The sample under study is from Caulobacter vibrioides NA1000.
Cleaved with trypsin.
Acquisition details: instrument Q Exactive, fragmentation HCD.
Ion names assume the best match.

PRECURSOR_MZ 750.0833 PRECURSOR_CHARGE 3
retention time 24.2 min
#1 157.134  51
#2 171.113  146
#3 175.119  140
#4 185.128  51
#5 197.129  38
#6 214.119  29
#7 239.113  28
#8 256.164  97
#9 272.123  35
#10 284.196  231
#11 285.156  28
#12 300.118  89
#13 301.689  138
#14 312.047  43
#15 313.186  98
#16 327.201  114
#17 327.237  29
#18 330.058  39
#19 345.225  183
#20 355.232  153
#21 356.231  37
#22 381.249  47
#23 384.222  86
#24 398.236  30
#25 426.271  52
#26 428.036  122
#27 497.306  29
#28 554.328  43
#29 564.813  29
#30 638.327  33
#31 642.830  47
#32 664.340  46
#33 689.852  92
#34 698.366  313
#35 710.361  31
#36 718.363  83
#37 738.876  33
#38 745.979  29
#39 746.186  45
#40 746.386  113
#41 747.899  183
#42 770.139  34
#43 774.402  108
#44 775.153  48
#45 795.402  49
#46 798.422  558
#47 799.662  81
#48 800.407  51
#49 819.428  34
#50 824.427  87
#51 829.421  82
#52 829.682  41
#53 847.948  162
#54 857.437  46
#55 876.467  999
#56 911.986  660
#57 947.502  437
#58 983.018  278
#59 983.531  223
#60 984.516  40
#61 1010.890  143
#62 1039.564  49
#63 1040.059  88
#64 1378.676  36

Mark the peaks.
m/z 175.119: y1
m/z 345.225: y3
m/z 698.366: y13 2+
m/z 747.899: y14 2+
m/z 798.422: y15 2+
m/z 847.948: y16 2+
m/z 876.467: y17 2+
m/z 911.986: y18 2+
m/z 947.502: y19 2+
m/z 983.018: y20 2+
m/z 1039.564: y21 2+
m/z 171.113: b2
m/z 284.196: b3
m/z 355.232: b4
m/z 426.271: b5
m/z 497.306: b6
m/z 554.328: b7
m/z 689.852: y13-NH3 2+
m/z 327.237: a4
m/z 157.134: LA-CO internal
m/z 185.128: LA internal
m/z 197.129: VP internal
m/z 214.119: AAA internal
m/z 256.164: LAA internal
m/z 285.156: GGGL internal
m/z 327.201: LAAA internal
m/z 1040.059: y21 2+ isotope

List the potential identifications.
AVLAAAGVTVPGGGLFNRHDVAR, probability 99%

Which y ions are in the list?
y1, y3, y13, y14, y15, y16, y17, y18, y19, y20 and y21.

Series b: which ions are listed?
b2, b3, b4, b5, b6 and b7.